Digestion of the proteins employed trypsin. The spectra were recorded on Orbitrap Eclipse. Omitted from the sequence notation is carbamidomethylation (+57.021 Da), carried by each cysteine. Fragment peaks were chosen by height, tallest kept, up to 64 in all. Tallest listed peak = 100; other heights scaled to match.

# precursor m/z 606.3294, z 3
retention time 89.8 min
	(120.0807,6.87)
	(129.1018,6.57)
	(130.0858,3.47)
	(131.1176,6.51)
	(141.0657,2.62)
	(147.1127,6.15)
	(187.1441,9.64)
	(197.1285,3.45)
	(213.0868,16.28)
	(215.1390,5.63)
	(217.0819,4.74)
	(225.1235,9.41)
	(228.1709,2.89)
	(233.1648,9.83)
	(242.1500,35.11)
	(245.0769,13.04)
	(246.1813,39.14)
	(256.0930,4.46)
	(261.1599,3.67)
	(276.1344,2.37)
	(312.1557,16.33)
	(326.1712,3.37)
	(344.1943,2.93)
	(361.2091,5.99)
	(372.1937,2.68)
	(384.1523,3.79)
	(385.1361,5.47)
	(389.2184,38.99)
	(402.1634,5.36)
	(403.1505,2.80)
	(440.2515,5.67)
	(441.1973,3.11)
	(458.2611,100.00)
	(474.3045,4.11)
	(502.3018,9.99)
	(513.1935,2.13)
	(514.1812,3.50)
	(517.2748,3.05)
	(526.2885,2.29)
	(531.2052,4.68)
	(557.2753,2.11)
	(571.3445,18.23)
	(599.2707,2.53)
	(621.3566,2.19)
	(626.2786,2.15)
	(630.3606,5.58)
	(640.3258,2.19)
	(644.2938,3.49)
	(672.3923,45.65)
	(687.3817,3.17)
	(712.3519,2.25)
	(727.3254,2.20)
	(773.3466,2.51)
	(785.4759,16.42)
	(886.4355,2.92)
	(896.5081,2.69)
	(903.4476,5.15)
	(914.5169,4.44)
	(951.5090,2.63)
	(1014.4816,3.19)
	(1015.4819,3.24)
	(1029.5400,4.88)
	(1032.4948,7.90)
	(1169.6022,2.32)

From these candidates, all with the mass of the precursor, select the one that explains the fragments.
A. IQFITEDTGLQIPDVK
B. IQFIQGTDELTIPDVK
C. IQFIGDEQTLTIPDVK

IQFIQGTDELTIPDVK, listed as B.

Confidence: 99%
Assigned peaks: 120.0807 immonium F; 129.1018 y1-H2O; 130.0858 y1-NH3; 147.1127 y1; 187.1441 internal-LT-CO; 197.1285 internal-LT-H2O; 213.0868 internal-PD; 215.1390 internal-LT; 217.0819 internal-TD; 225.1235 b2-NH3; 228.1709 y2-H2O; 233.1648 internal-FI-CO; 242.1500 b2; 245.0769 internal-DE; 246.1813 y2; 261.1599 internal-FI; 276.1344 internal-QF; 312.1557 internal-PDV; 326.1712 internal-IPD; 361.2091 y3; 372.1937 b3-NH3; 389.2184 b3; 402.1634 internal-QGTD; 440.2515 y4-H2O; 458.2611 y4; 474.3045 a4; 502.3018 b4; 517.2748 internal-QFIQ; 571.3445 y5; 630.3606 b5; 672.3923 y6; 687.3817 b6; 785.4759 y7; 886.4355 b8-NH3; 896.5081 y8-H2O; 914.5169 y8; 1014.4816 b9-H2O; 1015.4819 b9-NH3; 1029.5400 y9; 1032.4948 b9; 1169.6022 y11-H2O